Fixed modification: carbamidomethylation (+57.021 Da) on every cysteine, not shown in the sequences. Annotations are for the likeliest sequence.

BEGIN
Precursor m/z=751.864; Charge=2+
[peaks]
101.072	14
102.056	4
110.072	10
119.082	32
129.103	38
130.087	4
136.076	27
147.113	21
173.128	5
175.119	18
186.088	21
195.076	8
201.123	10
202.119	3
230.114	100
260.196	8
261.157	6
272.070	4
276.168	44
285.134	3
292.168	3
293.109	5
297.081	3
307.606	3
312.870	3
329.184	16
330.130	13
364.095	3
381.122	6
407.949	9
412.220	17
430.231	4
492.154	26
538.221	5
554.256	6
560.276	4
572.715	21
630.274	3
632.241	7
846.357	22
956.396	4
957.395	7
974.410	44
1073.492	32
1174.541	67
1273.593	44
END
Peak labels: 175.119 (y1+ +R), 276.168 (y2+ +T), 554.256 (y4+ +YD), 846.357 (y6+ +YE), 974.410 (y7+ +Q), 1073.492 (y8+ +V), 1174.541 (y9+ +T), 1273.593 (y10+ +V), 230.114 (b2+ +TQ), 329.184 (b3+ +V), 430.231 (b4+ +T), 957.395 (y7-NH3+), 412.220 (b4-H2O+), 202.119 (a2+), 173.128 (int VT-CO), 201.123 (int VT), 101.072 (imm(Q)), 102.056 (imm(E)), 136.076 (imm(Y))
Likeliest peptide: TQVTVQYEYDTR
Match confidence: probable
Chemical formula: C65H99N17O24 | Calculated monoisotopic mass: 1501.7049 Da | Bonds covered: 8 of 11

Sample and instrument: organism=Trypanosoma brucei. Protein cleavage by trypsin. MS instrument: Q Exactive. Multiply charged fragments may be listed at their singly charged m/z, since the data were charge-deconvoluted.